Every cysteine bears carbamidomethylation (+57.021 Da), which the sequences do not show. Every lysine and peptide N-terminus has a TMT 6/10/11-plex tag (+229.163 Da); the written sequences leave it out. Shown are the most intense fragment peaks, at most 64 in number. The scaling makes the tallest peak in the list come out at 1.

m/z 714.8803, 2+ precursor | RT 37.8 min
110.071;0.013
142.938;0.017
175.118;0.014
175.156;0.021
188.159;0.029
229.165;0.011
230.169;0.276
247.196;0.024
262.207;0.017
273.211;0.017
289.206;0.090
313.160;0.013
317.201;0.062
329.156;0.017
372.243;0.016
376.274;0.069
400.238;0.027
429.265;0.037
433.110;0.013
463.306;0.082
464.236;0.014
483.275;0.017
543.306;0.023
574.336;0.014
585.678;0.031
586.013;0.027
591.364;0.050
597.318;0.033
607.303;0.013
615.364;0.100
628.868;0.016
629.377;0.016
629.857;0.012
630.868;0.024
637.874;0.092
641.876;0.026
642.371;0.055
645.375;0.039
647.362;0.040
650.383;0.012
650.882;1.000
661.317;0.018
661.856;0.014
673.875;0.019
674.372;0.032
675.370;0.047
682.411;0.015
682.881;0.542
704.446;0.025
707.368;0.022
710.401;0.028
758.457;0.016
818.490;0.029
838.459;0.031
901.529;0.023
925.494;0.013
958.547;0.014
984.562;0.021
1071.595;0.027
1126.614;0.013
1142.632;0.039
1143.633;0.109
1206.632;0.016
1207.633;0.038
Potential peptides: {"SM[Oxidation]M[Oxidation]NLQSK": 0.90}
Calculated mass: 1427.7518 Da
Precursor mass error: -4.0 ppm
Backbone bonds with an ion: 7 of 7
Source protein: DNA topoisomerase 1 (Top1, Q04750)
Observed mass: 1427.746 Da
Marked peaks:
tag ion: 230.169
a1: 289.206
b1: 317.201
y1: 376.274
b2-CH4SO: 400.238
y2: 463.306
b2: 464.236
y3-NH3: 574.336
y3: 591.364
b4-CH4SO: 661.317
p-CH4SO(2+): 682.881
y4: 704.446
y5: 818.490
y6-CH4SO: 901.529

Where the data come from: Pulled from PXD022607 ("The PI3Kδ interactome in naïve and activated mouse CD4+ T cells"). Sample organism: Mus musculus. Sample details: material: CD4+ T cell blasts; extract: streptavidin affinity purification; mixed: p110δ-AviTag vs control pull-down, unstimulated vs TCR-stimulated. The protease here was trypsin. Mass spectrometer Q Exactive Plus, fragmentation HCD.